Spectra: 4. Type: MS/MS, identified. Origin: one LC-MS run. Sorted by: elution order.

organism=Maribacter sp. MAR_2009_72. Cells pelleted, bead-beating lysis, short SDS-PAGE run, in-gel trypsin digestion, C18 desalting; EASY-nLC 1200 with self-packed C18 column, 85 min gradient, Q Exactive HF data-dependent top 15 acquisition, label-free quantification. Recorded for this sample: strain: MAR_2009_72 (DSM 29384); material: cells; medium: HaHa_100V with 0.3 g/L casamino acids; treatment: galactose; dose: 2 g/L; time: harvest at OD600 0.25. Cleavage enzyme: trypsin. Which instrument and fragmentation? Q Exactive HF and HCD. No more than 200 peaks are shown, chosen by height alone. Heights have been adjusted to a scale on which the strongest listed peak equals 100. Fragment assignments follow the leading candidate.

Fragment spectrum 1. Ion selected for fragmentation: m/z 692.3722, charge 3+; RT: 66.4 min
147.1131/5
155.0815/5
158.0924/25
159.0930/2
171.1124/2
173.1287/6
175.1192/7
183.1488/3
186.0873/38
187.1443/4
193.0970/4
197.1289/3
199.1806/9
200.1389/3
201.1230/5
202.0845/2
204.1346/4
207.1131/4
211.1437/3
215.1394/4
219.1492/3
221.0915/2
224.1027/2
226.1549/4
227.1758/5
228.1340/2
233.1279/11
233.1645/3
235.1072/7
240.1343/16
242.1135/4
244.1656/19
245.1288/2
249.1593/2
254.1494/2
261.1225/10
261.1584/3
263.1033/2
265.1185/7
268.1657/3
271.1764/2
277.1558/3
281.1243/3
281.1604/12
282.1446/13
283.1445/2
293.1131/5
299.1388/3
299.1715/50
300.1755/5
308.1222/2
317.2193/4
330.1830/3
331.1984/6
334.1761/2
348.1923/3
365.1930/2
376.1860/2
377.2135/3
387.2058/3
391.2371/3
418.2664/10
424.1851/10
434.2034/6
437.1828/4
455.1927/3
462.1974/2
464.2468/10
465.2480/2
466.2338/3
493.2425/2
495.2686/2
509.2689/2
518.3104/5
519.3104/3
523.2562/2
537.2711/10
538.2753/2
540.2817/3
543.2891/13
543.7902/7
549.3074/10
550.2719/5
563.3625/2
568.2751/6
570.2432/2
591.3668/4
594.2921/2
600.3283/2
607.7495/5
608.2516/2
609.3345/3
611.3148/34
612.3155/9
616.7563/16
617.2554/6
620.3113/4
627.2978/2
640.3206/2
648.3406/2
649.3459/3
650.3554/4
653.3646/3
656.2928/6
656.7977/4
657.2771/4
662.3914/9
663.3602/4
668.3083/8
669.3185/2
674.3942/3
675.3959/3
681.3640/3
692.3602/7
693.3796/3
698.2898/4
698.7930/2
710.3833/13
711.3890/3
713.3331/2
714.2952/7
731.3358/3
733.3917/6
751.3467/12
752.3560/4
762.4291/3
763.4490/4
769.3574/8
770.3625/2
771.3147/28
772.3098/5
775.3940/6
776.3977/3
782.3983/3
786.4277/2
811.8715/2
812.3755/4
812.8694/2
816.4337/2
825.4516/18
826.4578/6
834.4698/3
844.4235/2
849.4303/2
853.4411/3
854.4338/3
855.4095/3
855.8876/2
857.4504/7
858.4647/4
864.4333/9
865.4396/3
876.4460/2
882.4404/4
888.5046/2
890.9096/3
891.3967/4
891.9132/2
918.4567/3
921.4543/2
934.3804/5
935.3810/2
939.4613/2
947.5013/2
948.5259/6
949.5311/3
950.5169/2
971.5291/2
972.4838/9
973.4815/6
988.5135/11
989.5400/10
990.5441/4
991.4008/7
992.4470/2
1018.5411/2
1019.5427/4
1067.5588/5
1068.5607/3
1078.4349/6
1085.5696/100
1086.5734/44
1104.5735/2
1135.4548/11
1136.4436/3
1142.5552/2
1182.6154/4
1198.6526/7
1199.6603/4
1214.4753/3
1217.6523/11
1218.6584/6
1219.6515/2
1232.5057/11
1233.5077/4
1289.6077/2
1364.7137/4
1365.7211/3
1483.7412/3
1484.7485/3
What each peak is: 158.0924 is y1-NH3 | 175.1192 is y1 | 199.1806 is a2 | 227.1758 is b2 | 334.1761 is internal VFS | 365.1930 is internal LNH | 376.1860 is internal IDF | 377.2135 is y3 | 464.2468 is y4 | 465.2480 is y4 isotope | 495.2686 is b9^2 | 543.2891 is y9^2 | 543.7902 is y9^2 isotope | 591.3668 is b5 | 594.2921 is y5-NH3 | 600.3283 is b11-H2O^2 | 609.3345 is b11^2 | 611.3148 is y5 | 612.3155 is y5 isotope | 627.2978 is internal PATEID | 710.3833 is y6 | 711.3890 is y6 isotope | 857.4504 is y7 | 971.5291 is b9-H2O | 972.4838 is y8 | 973.4815 is y8 isotope | 989.5400 is b9 | 990.5441 is b9 isotope | 1067.5588 is y9-H2O | 1068.5607 is y9-H2O isotope | 1085.5696 is y9 | 1086.5734 is y9 isotope | 1217.6523 is b11 | 1218.6584 is b11 isotope | 1219.6515 is b11 2nd isotope | 1364.7137 is b12 | 1365.7211 is b12 isotope | 1483.7412 is y13 | 1484.7485 is y13 isotope
Peptide call: ILLNHPATEIDFVFSTTR at M+1 (prob. 99%)

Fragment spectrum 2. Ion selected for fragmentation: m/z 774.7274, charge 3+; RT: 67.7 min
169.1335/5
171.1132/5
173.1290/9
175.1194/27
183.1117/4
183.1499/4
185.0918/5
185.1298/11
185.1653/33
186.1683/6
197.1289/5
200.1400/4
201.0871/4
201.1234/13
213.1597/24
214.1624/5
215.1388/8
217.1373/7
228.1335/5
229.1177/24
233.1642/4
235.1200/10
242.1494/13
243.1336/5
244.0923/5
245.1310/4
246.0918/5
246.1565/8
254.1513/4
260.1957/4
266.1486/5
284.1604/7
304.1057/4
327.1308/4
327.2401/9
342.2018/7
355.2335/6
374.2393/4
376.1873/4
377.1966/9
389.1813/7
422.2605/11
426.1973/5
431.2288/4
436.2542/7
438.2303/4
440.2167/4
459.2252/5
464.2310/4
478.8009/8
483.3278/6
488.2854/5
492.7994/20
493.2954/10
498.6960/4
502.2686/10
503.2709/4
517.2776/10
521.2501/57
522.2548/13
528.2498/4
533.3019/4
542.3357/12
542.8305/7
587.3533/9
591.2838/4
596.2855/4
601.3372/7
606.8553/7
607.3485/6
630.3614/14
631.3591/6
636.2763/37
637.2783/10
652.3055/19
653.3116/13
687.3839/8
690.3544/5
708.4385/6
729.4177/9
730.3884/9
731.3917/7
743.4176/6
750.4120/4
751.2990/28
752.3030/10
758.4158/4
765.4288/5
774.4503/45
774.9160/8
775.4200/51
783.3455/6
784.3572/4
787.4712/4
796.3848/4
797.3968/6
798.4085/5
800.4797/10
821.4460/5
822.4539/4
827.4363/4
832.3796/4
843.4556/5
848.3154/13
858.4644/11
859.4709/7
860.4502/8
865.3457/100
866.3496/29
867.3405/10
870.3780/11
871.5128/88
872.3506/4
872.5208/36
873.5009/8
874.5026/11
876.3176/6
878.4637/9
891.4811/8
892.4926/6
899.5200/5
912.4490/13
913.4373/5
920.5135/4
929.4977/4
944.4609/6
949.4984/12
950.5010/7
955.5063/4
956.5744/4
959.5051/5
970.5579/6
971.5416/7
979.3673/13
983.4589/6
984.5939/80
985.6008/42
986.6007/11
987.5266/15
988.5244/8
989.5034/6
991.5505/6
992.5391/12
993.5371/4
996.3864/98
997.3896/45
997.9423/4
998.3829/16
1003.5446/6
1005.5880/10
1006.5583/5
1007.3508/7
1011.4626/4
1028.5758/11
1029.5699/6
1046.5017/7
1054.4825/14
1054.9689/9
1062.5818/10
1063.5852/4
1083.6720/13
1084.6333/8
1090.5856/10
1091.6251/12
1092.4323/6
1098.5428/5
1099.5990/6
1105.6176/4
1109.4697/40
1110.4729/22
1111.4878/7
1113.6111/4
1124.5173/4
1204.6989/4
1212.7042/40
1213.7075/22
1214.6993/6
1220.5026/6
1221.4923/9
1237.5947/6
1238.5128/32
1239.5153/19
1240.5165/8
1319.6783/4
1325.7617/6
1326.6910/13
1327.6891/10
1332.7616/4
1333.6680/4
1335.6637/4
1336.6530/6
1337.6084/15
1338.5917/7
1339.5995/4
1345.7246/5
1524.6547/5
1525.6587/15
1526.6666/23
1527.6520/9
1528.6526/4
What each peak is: 171.1132 is internal GL | 175.1194 is y1 | 185.1298 is b2 | 185.1653 is internal IV-CO | 186.1683 is internal IV-CO isotope | 201.1234 is internal VE-CO | 213.1597 is internal IV | 214.1624 is internal IV isotope | 215.1388 is internal EI-CO | 217.1373 is internal IM-CO | 229.1177 is internal VE | 233.1642 is b5-H2O^2 | 242.1494 is b3 | 243.1336 is internal EI | 245.1310 is internal IM | 246.0918 is internal MN | 246.1565 is y2 | 327.2401 is a4 | 342.2018 is internal IVE | 355.2335 is b4 | 377.1966 is y3 | 389.1813 is internal PAGY | 436.2542 is b9^2 | 464.2310 is y4 | 483.3278 is b5 | 492.7994 is b10^2 | 498.6960 is y9^2 | 502.2686 is internal PAGYI | 503.2709 is internal PAGYI isotope | 521.2501 is y5 | 522.2548 is y5 isotope | 542.3357 is b11^2 | 601.3372 is internal PAGYIV | 606.8553 is b12^2 | 636.2763 is y6 | 637.2783 is y6 isotope | 708.4385 is b8 | 751.2990 is y7 | 752.3030 is y7 isotope | 843.4556 is b16^2 | 848.3154 is y8-NH3 | 865.3457 is y8 | 866.3496 is y8 isotope | 871.5128 is b9 | 872.5208 is b9 isotope | 979.3673 is y9-NH3 | 984.5939 is b10 | 985.6008 is b10 isotope | 986.6007 is b10 2nd isotope | 996.3864 is y9 | 997.3896 is y9 isotope | 1083.6720 is b11 | 1092.4323 is y10-NH3 | 1109.4697 is y10 | 1110.4729 is y10 isotope | 1212.7042 is b12 | 1213.7075 is b12 isotope | 1220.5026 is y11-H2O | 1221.4923 is y11-NH3 | 1238.5128 is y11 | 1239.5153 is y11 isotope | 1240.5165 is y11 2nd isotope | 1325.7617 is b13
Peptide call: LAGLKPAGYIVEIMNDDGSMAR at M+1 (prob. 99%)

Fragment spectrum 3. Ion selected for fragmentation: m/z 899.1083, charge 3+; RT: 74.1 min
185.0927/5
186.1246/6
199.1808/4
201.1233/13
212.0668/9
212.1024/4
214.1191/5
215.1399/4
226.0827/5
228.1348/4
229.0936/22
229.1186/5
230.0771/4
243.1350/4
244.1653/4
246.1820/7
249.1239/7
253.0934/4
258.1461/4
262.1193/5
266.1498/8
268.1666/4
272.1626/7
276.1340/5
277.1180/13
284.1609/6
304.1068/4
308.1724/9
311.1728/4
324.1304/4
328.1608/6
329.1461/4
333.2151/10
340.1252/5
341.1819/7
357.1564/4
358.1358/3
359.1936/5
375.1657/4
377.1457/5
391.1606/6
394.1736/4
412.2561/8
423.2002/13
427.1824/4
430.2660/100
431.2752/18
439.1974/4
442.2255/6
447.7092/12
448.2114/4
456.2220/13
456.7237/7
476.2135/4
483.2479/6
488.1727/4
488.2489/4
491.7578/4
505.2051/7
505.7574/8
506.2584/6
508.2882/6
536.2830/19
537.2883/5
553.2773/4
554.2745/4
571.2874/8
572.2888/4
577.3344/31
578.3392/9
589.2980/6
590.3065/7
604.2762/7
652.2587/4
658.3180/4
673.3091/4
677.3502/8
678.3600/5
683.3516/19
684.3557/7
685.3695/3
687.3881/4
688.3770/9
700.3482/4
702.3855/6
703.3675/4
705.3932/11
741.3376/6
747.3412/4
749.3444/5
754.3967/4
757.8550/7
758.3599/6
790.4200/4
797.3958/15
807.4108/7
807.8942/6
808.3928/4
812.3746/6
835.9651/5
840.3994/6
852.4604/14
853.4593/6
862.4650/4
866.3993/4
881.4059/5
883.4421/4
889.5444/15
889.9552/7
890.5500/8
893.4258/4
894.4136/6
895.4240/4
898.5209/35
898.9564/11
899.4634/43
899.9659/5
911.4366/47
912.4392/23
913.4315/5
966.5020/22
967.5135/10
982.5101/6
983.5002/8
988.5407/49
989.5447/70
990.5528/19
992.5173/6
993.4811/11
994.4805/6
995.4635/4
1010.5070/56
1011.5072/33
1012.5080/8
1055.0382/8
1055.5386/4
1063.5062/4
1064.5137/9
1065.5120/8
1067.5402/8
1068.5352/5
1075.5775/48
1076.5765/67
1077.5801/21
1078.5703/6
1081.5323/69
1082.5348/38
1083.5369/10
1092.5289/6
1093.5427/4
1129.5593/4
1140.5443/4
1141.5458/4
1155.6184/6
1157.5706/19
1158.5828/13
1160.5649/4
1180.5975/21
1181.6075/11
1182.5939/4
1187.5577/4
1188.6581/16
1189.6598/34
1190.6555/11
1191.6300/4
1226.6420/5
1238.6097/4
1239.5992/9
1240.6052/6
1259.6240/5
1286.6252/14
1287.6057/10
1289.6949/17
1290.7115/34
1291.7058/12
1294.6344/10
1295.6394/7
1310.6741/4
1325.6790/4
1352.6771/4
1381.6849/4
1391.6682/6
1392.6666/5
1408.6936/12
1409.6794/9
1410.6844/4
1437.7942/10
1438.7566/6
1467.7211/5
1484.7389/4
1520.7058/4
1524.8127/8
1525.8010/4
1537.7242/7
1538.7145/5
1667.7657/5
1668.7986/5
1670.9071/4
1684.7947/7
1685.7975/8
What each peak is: 185.0927 is internal PS | 186.1246 is internal NV-CO | 201.1233 is internal DL-CO | 212.1024 is b4^2 | 214.1191 is internal NV | 229.0936 is internal NN | 229.1186 is internal DL | 230.0771 is internal DN | 246.1820 is y2 | 249.1239 is internal FE-CO | 253.0934 is internal HD | 262.1193 is internal FN | 266.1498 is internal PSV-H2O | 276.1340 is internal FQ | 277.1180 is internal FE | 284.1609 is internal PSV | 308.1724 is b3 | 324.1304 is internal AHD | 328.1608 is internal NNV | 329.1461 is internal NVD | 333.2151 is y3 | 340.1252 is internal ENN-H2O | 358.1358 is internal ENN | 377.1457 is internal DNF | 391.1606 is internal FEN | 412.2561 is y4-H2O | 423.2002 is b4 | 430.2660 is y4 | 447.7092 is b8-NH3^2 | 448.2114 is b8-NH3^2 isotope | 456.2220 is b8^2 | 456.7237 is b8^2 isotope | 476.2135 is internal VDNF | 505.2051 is internal FENN | 505.7574 is b9^2 | 506.2584 is b9^2 isotope | 508.2882 is a5 | 536.2830 is b5 | 537.2883 is b5 isotope | 577.3344 is y5 | 578.3392 is y5 isotope | 683.3516 is b6 | 684.3557 is b6 isotope | 687.3881 is y6-H2O | 705.3932 is y6 | 749.3444 is b13-NH3^2 | 757.8550 is b13^2 | 758.3599 is b13^2 isotope | 797.3958 is b7 | 852.4604 is y7 | 853.4593 is y7 isotope | 883.4421 is a8 | 893.4258 is b8-H2O | 894.4136 is b8-NH3 | 895.4240 is b8-NH3 isotope | 911.4366 is b8 | 912.4392 is b8 isotope | 966.5020 is y8 | 967.5135 is y8 isotope | 982.5101 is a9 | 993.4811 is b9-NH3 | 994.4805 is b9-NH3 isotope | 995.4635 is b17^2 | 1010.5070 is b9 | 1011.5072 is b9 isotope | 1012.5080 is b9 2nd isotope | 1064.5137 is y9-NH3 | 1065.5120 is y9-NH3 isotope | 1081.5323 is y9 | 1082.5348 is y9 isotope | 1083.5369 is y9 2nd isotope | 1140.5443 is b10-NH3 | 1141.5458 is b10-NH3 isotope | 1157.5706 is b10 | 1158.5828 is b10 isotope | 1180.5975 is y10 | 1181.6075 is y10 isotope | 1286.6252 is b11 | 1294.6344 is y11 | 1295.6394 is y11 isotope | 1391.6682 is y12-NH3 | 1392.6666 is y12-NH3 isotope | 1408.6936 is y12 | 1520.7058 is y13-NH3 | 1537.7242 is y13 | 1538.7145 is y13 isotope | 1667.7657 is y14-NH3 | 1684.7947 is y14 | 1685.7975 is y14 isotope
Peptide call: VAHDLFNNVFENNVDNFQFPSVK at M+1 (prob. 99%)

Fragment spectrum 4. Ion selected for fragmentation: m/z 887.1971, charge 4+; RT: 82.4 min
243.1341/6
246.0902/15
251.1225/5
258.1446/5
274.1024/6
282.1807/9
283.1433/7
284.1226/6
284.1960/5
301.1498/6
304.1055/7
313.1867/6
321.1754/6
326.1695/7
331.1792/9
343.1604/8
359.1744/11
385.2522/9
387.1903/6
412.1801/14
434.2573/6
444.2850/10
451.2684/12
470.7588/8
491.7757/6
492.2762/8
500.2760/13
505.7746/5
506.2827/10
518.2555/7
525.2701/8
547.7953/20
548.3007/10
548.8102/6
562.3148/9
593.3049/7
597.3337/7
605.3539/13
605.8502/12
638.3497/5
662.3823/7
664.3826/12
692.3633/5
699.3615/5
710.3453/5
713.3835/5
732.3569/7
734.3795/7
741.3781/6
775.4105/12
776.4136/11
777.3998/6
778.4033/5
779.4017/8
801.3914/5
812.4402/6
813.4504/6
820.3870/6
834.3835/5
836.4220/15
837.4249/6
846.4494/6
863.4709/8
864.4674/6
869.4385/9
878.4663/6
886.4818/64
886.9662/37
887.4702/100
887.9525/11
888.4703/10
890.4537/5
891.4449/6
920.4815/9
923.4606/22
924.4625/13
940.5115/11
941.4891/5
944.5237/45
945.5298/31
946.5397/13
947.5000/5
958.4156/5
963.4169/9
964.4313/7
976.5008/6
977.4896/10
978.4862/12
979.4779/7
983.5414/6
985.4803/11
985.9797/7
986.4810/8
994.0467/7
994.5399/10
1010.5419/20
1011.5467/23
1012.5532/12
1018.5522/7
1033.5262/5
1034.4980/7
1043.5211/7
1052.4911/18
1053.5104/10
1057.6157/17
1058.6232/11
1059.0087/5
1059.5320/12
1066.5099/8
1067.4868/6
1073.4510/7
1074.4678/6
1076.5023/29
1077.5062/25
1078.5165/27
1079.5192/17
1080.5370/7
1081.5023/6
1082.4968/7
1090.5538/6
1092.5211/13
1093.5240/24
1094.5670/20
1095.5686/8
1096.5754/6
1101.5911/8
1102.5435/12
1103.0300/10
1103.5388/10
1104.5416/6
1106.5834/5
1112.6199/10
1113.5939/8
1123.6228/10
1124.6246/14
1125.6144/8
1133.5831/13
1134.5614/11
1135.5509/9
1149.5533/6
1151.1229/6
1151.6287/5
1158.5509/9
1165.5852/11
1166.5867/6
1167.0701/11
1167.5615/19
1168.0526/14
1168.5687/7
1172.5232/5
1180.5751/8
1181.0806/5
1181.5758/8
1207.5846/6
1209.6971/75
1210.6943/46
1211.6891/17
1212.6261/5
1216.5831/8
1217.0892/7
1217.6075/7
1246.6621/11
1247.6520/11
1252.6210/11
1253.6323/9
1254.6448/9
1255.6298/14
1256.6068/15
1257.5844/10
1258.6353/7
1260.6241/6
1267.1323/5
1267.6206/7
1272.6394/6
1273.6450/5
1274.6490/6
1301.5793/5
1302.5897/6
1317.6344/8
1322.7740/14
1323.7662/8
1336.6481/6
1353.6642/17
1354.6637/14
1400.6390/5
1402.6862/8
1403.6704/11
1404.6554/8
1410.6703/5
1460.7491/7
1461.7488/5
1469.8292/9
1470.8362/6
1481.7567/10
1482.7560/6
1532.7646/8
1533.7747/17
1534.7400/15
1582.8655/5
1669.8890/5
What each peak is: 274.1024 is internal ESG | 284.1960 is b3 | 301.1498 is internal KGD | 343.1604 is internal DVQ | 387.1903 is internal LESG | 451.2684 is y3 | 470.7588 is b9^2 | 506.2827 is b10^2 | 547.7953 is b11-H2O^2 | 548.3007 is b11-H2O^2 isotope | 597.3337 is b12-H2O^2 | 664.3826 is y5 | 713.3835 is b7 | 741.3781 is y13^2 | 779.4017 is y6 | 812.4402 is b8 | 813.4504 is b8 isotope | 836.4220 is y7 | 837.4249 is y7 isotope | 846.4494 is y15-H2O^2 | 923.4606 is y8 | 924.4625 is y8 isotope | 940.5115 is b9 | 985.4803 is y17^2 | 985.9797 is y17^2 isotope | 986.4810 is y17^2 2nd isotope | 1011.5467 is b10 | 1012.5532 is b10 isotope | 1034.4980 is y9-H2O | 1052.4911 is y9 | 1059.0087 is y18^2 | 1093.5240 is y19-H2O^2 | 1094.5670 is b11-H2O | 1095.5686 is b11-H2O isotope | 1096.5754 is b11-H2O 2nd isotope | 1102.5435 is y19^2 | 1158.5509 is y20-NH3^2 | 1165.5852 is y10 | 1166.5867 is y10 isotope | 1167.0701 is y20^2 | 1167.5615 is y20^2 isotope | 1207.5846 is y21-H2O^2 | 1216.5831 is y21^2 | 1217.0892 is y21^2 isotope | 1252.6210 is y11 | 1253.6323 is y11 isotope | 1254.6448 is y11 2nd isotope | 1267.1323 is y22^2 | 1336.6481 is y12-NH3 | 1353.6642 is y12 | 1354.6637 is y12 isotope | 1481.7567 is y13 | 1482.7560 is y13 isotope
Peptide call: LGIEKGDVQATVESFMEEVKTSLESGDNVYLR at M+2 (prob. 99%)